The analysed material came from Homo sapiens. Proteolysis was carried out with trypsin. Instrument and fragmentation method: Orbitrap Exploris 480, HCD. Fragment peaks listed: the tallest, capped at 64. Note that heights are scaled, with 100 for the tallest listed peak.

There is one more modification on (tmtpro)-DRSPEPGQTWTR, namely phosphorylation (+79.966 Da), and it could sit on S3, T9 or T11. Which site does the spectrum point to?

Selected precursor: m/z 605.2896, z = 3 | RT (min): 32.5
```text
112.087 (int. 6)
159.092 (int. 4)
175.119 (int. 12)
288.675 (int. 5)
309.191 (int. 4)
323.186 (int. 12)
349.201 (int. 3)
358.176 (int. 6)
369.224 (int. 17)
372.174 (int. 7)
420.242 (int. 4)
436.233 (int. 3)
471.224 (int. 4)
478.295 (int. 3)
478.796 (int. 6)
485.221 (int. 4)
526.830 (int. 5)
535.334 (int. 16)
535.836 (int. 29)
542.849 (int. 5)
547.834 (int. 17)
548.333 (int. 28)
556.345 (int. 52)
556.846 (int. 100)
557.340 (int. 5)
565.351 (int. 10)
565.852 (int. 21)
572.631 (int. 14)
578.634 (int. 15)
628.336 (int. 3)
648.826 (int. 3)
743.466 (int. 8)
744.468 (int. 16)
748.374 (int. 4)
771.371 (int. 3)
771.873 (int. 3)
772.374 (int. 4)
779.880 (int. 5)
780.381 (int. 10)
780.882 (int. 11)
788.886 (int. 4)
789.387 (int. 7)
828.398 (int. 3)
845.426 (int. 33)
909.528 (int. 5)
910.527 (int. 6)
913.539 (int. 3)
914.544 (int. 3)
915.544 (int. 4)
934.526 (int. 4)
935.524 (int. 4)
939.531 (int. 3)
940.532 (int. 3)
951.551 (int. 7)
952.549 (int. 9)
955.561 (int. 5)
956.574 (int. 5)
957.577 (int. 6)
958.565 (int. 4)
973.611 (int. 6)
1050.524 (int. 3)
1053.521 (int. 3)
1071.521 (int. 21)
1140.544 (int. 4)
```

Fits S3, not T9: b3²⁺ at 372.174, y7 at 845.426 and y9 at 1071.521. Compatible with b3²⁺ at 372.174, y7 at 845.426 and y9 at 1071.521: S3. Not compatible: T11. It is on S3, making the peptide (tmtpro)-DRS(ph)PEPGQTWTR.

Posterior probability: 99%
Assignments:
m/z 175.119: y1
m/z 748.374: y6
m/z 845.426: y7
m/z 1071.521: y9
m/z 420.242: b1
m/z 288.675: b2²⁺
m/z 372.174: b3²⁺
m/z 485.221: b5²⁺
m/z 828.398: y7-NH3
m/z 1053.521: y9-H2O
m/z 1140.544: y10-H3PO4
m/z 648.826: y11-H3PO4²⁺
m/z 323.186: b3-H3PO4²⁺
m/z 436.233: b5-H3PO4²⁺
m/z 572.631: parent-H3PO4³⁺
m/z 112.087: immonium R-NH3
m/z 159.092: immonium W